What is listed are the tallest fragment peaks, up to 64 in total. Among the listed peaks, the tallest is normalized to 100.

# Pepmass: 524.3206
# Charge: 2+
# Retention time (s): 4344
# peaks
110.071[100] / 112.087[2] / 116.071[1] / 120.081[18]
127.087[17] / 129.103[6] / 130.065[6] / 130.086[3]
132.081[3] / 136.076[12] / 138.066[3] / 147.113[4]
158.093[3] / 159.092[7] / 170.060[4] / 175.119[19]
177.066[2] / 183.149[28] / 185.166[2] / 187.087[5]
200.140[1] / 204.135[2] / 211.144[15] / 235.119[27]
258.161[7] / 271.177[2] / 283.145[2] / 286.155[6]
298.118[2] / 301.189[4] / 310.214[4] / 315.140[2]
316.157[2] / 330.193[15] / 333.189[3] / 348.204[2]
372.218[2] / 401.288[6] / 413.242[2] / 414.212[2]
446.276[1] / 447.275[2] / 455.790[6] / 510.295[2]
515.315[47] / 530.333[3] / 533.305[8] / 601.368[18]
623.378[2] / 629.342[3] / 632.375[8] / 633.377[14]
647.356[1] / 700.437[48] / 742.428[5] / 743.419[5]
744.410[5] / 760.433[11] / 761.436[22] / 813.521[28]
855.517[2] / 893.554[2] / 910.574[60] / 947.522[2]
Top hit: HPIVAELLR, probability 99%
PTMs: none | Calculated monoisotopic mass: 1046.6237 Da | Precursor error: +2.8 ppm | Explained intensity: 72% | Backbone bonds with an ion: 8 of 8 | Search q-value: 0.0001 | Source protein: Endoplasmin-like protein (101743498, H9U396) | Residues: 693-701 | Precursor neutral mass: 1046.627 Da | Residues the ladder does not order: none
Marked peaks: 110.071 H immonium; 112.087 R-NH3 immonium; 158.093 y1-NH3+; 175.119 y1+; 183.149 internal-PI-CO; 211.144 internal-PI; 235.119 b2+; 271.177 y2-NH3+; 301.189 y5++; 310.214 internal-PIV; 330.193 b3-H2O+; 348.204 b3+; 401.288 y3+; 413.242 internal-IVAE; 447.275 b4+; 455.790 y8++; 510.295 internal-PIVAE; 515.315 parent-H2O++; 530.333 y4+; 601.368 y5+; 623.378 internal-PIVAEL; 629.342 b6-H2O+; 647.356 b6+; 700.437 y6+; 742.428 b7-H2O+; 760.433 b7+; 813.521 y7+; 855.517 b8-H2O+; 893.554 y8-NH3+; 910.574 y8+

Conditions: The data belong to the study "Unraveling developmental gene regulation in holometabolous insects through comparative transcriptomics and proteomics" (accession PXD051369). The biological source of the sample is Bombyx mori. Conditions of this sample: material: whole animal; time: egg, freshly laid (white); stage: egg. The protease used was trypsin. Setup: Orbitrap Exploris 480, HCD.